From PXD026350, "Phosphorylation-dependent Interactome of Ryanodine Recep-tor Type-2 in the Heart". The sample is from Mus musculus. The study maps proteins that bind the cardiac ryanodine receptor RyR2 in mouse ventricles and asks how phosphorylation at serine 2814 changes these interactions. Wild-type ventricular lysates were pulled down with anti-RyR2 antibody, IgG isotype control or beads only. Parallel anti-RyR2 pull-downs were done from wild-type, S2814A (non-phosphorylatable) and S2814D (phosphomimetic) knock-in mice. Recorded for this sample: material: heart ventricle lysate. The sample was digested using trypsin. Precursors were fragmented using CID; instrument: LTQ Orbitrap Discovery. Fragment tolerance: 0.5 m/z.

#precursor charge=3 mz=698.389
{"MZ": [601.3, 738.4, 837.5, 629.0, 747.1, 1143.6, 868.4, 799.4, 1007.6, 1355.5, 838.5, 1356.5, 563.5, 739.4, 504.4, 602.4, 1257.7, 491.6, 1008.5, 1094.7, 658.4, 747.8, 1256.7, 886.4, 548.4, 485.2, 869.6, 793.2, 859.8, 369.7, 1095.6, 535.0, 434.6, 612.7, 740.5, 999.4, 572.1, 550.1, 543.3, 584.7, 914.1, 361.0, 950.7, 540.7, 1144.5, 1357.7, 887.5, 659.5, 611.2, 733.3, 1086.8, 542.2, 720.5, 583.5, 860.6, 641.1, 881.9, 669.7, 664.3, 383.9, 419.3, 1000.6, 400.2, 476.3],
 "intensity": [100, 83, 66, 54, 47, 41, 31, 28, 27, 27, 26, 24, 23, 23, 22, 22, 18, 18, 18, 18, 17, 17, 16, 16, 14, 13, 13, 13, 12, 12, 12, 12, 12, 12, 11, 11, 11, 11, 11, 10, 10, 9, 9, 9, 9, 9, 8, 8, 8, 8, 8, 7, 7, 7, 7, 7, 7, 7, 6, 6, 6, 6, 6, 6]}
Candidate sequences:
- (cam)-RTGIGSGLSLSGIVHPELSR: favoured
Observed mass: 2092.145 Da
Peak identities:
y5 601.3
y6 738.4
y6 2+ 369.7
y7 837.5
y7 2+ 419.3
y8 950.7
y9 1007.6
y10 1094.7
b4 485.2
b5 542.2
b8 799.4
b8 2+ 400.2
b9 886.4
b10 999.4
b11 1086.8
b12 1143.6
b13 1256.7
b13 2+ 629.0
b15 2+ 747.1
y6-H2O 720.5
b9-H2O 868.4
b11-H2O 2+ 535.0
b12-H2O 2+ 563.5
a7 658.4
y9 2+ or y4 504.4
y5 isotope 602.4
y6 isotope 739.4
y7 isotope 838.5
b9 isotope 887.5
b10 isotope 1000.6
y9 isotope 1008.5
y10 isotope 1095.6
b12 isotope 1144.5